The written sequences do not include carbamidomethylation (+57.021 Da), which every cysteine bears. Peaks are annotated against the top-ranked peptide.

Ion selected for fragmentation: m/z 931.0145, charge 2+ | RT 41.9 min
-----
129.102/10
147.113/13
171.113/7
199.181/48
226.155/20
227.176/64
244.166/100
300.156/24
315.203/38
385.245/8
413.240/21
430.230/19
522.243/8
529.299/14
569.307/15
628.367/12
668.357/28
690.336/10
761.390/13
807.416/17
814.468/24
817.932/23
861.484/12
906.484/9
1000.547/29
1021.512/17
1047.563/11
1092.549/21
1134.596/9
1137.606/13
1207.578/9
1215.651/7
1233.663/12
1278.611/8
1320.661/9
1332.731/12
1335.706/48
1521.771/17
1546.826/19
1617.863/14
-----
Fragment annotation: 147.113 y1 | 244.166 y2 | 315.203 y3 | 430.230 y4 | 529.299 y5 | 628.367 y6 | 814.468 y8 | 1000.547 y9 | 1137.606 y10 | 569.307 y10^2 | 1335.706 y12 | 668.357 y12^2 | 1521.771 y14 | 761.390 y14^2 | 817.932 y15^2 | 227.176 b2 | 861.484 b8 | 1047.563 b9 | 1134.596 b10 | 1233.663 b11 | 1332.731 b12 | 1546.826 b14 | 1617.863 b15 | 129.102 y1-18 | 226.155 y2-18 | 1215.651 b11-18 | 199.181 a2 | 171.113 int. IG | 300.156 int. IGE | 385.245 int. SVVV | 413.240 int. LIGE | 522.243 int. PTHW
Candidates, best first:
  ILIGEPTHWSVVVDAPK (confidence 0.99)
Calculated mass: 1860.0145 Da
Explained intensity: 88%
Bond coverage: 13 of 16
Precursor neutral mass: 1860.014 Da
Order not shown by the fragments: G4-E5, P6-T7

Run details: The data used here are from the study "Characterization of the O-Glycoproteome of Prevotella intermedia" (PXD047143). The sample was obtained from Prevotella intermedia ATCC 25611 = DSM 20706. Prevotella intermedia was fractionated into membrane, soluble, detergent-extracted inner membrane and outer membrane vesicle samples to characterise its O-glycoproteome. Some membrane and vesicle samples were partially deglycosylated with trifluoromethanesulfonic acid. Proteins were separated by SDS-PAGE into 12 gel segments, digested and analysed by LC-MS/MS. Sample details: strain: ATCC 25611. The proteins were cleaved with trypsin. MS used: Orbitrap Fusion Lumos.